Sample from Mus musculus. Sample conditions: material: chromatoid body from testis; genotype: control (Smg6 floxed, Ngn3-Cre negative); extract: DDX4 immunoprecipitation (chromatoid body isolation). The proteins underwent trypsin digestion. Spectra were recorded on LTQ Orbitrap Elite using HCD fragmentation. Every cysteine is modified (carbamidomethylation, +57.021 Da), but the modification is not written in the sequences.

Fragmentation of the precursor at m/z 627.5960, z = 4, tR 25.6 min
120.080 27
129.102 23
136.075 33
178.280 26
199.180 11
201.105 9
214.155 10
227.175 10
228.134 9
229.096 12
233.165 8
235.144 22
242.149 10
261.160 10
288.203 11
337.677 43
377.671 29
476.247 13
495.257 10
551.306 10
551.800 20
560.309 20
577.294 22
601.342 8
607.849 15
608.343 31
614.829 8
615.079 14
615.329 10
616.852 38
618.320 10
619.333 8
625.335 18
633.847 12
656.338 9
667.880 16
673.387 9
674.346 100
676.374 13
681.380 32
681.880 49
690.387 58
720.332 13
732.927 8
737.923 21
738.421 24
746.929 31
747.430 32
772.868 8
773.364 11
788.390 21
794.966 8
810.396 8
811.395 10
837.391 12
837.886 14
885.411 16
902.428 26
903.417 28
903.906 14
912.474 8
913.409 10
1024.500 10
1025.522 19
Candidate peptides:
* QIEKHEQILLFLLNNPTNQSK, probability 0.99
Calculated mass: 2506.3544 Da; Explained intensity: 64%; Bonds covered: 10 of 20; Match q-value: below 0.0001; Measured neutral mass: 2506.355 Da; Order not fixed by the main ion series: Q1-I2, E3-L9, N18-K21
Labelled peaks:
120.080 27 imm(F)
129.102 23 y1-H2O
136.075 33 none
178.280 26 none
199.180 11 internal IL-CO
201.105 9 none
214.155 10 a2
227.175 10 internal IL
228.134 9 internal LN
229.096 12 none
233.165 8 internal LF-CO
235.144 22 none
242.149 10 b2
261.160 10 internal LF
288.203 11 none
337.677 43 y6^2+
377.671 29 none
476.247 13 y4
495.257 10 b8-NH3^2+
551.306 10 b9-H2O^2+
551.800 20 b9-NH3^2+
560.309 20 b9^2+
577.294 22 y5
601.342 8 none
607.849 15 b10-H2O^2+
608.343 31 b10-NH3^2+
614.829 8 none
615.079 14 none
615.329 10 none
616.852 38 b10^2+
618.320 10 none
619.333 8 none
625.335 18 none
633.847 12 none
656.338 9 y6-H2O
667.880 16 none
673.387 9 none
674.346 100 y6
676.374 13 none
681.380 32 b11-H2O^2+
681.880 49 b11-NH3^2+
690.387 58 b11^2+
720.332 13 none
732.927 8 none
737.923 21 b12-H2O^2+
738.421 24 b12-NH3^2+
746.929 31 b12^2+
747.430 32 b12^2+ isotope
772.868 8 none
773.364 11 none
788.390 21 y7
794.966 8 b13-NH3^2+
810.396 8 none
811.395 10 none
837.391 12 none
837.886 14 none
885.411 16 y8-NH3
902.428 26 y8
903.417 28 none
903.906 14 none
912.474 8 none
913.409 10 none
1024.500 10 none
1025.522 19 none